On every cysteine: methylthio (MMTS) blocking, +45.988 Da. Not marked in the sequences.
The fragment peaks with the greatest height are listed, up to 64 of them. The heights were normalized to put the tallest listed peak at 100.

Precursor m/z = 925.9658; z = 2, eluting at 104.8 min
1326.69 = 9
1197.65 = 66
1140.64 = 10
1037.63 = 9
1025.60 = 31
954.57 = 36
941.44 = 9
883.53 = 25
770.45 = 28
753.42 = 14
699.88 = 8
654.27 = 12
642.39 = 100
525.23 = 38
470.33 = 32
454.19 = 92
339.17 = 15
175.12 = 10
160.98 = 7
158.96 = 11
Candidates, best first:
* [Gln->pyro-Glu]-QLNDAEGDAALQPLKER	secure, 99%
Modifications: cyclisation to pyroglutamate on the N-terminus
Calculated mass: 1849.9170 Da
Mass error: +0.0 ppm
Cleavages seen: 11 of 16
Protein match: Protein SLA2 (SLA2, P33338)
Position in protein: 211-227
Protein's organism: Saccharomyces cerevisiae
Precursor neutral mass: 1849.917 Da
Fragment ions:
175.12 → y1
339.17 → b3
454.19 → b4
525.23 → b5
642.39 → y5
654.27 → b6
753.42 → y6-NH3
770.45 → y6
883.53 → y7
954.57 → y8
1025.60 → y9
1140.64 → y10
1197.65 → y11
1326.69 → y12

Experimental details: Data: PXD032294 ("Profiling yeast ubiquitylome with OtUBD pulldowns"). Species of origin: Saccharomyces cerevisiae. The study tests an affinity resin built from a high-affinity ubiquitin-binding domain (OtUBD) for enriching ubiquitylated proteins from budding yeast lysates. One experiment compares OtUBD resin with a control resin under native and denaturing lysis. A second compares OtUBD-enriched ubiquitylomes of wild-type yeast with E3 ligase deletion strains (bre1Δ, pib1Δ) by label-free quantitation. enzyme=trypsin. Acquisition instrument: Q Exactive.